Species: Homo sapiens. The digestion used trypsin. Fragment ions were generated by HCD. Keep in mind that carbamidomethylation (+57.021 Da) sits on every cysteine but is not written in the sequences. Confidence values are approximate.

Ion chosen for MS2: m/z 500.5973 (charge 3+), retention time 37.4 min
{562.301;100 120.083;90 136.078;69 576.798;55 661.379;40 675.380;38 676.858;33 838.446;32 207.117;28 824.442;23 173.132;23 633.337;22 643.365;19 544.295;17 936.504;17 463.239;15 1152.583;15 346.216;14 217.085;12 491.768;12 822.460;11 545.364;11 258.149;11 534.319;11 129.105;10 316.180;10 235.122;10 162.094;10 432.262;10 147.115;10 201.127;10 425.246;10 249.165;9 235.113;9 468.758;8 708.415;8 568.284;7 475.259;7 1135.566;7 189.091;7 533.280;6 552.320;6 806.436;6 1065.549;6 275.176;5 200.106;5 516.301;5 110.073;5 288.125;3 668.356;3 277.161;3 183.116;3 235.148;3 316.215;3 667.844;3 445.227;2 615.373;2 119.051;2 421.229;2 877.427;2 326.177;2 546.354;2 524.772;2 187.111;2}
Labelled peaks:
- 110.07: immonium H
- 129.11: y1-H2O
- 136.08: immonium Y
- 147.12: y1
- 173.13: internal LS-CO
- 183.12: internal LS-H2O
- 189.09: internal SE-CO
- 200.11: internal AQ
- 201.13: internal LS
- 217.09: internal SE
- 235.12: b2
- 249.17: internal YL-CO
- 258.15: y2-NH3
- 275.18: y2
- 277.16: internal YL
- 288.13: internal SEA
- 316.18: b3-H2O
- 326.18: internal PVE
- 346.22: y3
- 425.25: internal PVEV
- 445.23: b4-H2O
- 463.24: b4
- 475.26: y4
- 544.30: b5-H2O
- 643.37: b6-H2O
- 661.38: b6
- 675.38: y6
- 676.86: b12++
- 806.44: b7-H2O
- 824.44: b7
- 838.45: y7
Candidate: HPVEVVYLSEAQK isolated at M+1
Probability correct: 90%
Modifications: none | Backbone bonds with an ion: 8 of 12 | Neutral mass: 1498.770 Da (M+1 peak) | Stretches of unproven order: H1-P2, V3-E4, L8-S9